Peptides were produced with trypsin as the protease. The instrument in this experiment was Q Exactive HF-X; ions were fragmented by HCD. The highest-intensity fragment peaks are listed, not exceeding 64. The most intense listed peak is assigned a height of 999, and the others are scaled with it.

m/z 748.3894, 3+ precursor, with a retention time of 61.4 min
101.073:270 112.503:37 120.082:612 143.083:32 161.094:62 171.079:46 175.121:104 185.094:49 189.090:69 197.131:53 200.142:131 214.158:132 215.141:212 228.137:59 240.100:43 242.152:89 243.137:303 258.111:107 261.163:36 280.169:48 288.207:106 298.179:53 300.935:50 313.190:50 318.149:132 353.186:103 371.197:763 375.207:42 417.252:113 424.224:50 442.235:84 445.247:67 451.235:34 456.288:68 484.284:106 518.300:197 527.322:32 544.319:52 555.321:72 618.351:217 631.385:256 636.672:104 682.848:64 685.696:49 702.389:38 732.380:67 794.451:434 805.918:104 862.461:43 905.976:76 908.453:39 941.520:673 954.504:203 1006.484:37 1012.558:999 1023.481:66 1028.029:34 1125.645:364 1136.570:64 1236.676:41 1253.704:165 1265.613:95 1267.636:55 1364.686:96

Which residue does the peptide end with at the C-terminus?
Arginine, i.e. R.

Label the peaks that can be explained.
y1 +R 175.121
y3 +FE 451.235
y7 908.453
y8 +D 1023.481
y9 +L 1136.570
y10 +E 1265.613
y11 +V 1364.686
y11^2 682.848
y12^2 +V 732.380
y13^2 +F 805.918
y14^2 +L 862.461
y15^2 +S 905.976
y16^2 +P 954.504
y16^3 636.672
y17^2 +F 1028.029
y17^3 685.696
b2 +ST 189.090
b2-H2O 171.079
b3-H2O 318.149
a2 161.094
int(PSL-H2O) 280.169
int(PSL) 298.179
int(FPSL) 445.247
int(PSLFV) 544.319
F immonium 120.082

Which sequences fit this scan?
1. STFPSLFVVELDEEAKFER (99%)